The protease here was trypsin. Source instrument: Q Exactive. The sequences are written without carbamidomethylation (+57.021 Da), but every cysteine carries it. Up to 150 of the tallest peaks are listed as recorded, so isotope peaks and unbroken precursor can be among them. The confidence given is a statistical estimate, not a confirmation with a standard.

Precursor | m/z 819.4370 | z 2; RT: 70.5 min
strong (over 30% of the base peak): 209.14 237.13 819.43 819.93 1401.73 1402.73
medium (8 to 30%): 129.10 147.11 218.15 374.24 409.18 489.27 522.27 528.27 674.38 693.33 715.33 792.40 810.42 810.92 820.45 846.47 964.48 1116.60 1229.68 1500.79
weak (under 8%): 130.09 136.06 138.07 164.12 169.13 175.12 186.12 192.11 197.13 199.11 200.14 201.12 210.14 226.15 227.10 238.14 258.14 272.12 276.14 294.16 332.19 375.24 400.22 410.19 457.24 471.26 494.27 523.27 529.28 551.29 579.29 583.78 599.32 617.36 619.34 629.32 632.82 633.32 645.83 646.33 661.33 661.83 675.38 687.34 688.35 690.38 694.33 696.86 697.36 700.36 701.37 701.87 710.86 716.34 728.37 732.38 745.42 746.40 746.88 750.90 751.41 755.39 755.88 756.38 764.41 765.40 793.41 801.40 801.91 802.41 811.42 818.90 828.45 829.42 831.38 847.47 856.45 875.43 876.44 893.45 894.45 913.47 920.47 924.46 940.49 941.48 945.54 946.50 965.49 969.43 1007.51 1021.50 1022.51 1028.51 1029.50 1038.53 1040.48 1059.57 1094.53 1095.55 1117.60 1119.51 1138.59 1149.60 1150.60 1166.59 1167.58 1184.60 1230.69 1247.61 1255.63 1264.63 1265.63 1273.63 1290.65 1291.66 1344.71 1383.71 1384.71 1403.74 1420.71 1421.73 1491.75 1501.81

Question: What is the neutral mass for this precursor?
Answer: First m/z − 1.00728, then × 2: 1636.859 Da.

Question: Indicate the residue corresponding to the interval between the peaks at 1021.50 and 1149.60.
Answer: Taking the difference yields 128.10, in agreement with lysine (K), residue mass 128.09.

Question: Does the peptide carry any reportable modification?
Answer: No modification to report.

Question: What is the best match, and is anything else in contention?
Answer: HVGDLGNVTAGKDGVAK - almost certain, 99%

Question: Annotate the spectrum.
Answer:
  129.10 y1-H2O
  130.09 y1-NH3
  147.11 y1
  186.12 internal GK
  200.14 y2-H2O
  201.12 y2-NH3
  209.14 a2
  210.14 a2+i
  218.15 y2
  237.13 b2
  238.14 b2+i
  272.12 internal VGD
  276.14 b3-H2O
  294.16 b3
  374.24 y4
  375.24 y4+i
  400.22 internal KDGV
  409.18 b4
  410.19 b4+i
  471.26 y5-H2O
  489.27 y5
  494.27 a5
  522.27 b5
  523.27 b5+i
  551.29 a6
  579.29 b6
  617.36 y6
  632.82 b13^2
  633.32 b13^2+i
  661.33 b14^2
  661.83 b14^2+i
  674.38 y7
  675.38 y7+i
  693.33 b7
  694.33 b7+i
  701.37 y15^2
  701.87 y15^2+i
  710.86 b15^2
  745.42 y8
  750.90 y16^2
  751.41 y16^2+i
  764.41 a8
  765.40 a8+i
  792.40 b8
  793.41 b8+i
  810.42 prec-H2O^2
  810.92 prec-NH3^2
  819.43 prec^2
  819.93 prec^2+i
  828.45 y9-H2O
  846.47 y9
  847.47 y9+i
  875.43 b9-H2O
  876.44 b9-H2O+i
  893.45 b9
  894.45 b9+i
  945.54 y10
  964.48 b10
  965.49 b10+i
  1021.50 b11
  1022.51 b11+i
  1059.57 y11
  1116.60 y12
  1117.60 y12+i
  1149.60 b12
  1150.60 b12+i
  1229.68 y13
  1230.69 y13+i
  1247.61 b13-NH3
  1264.63 b13
  1265.63 b13+i
  1344.71 y14
  1383.71 y15-H2O
  1384.71 y15-NH3
  1401.73 y15
  1402.73 y15+i
  1403.74 y15+2i
  1420.71 b15
  1421.73 b15+i
  1491.75 b16
  1500.79 y16

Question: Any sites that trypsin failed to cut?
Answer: The number of missed sites is 1: after K12.

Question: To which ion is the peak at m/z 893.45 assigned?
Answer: For m/z 893.45, the assignment is b9: the first 9 residues (HVGDLGNVT), charge 1+.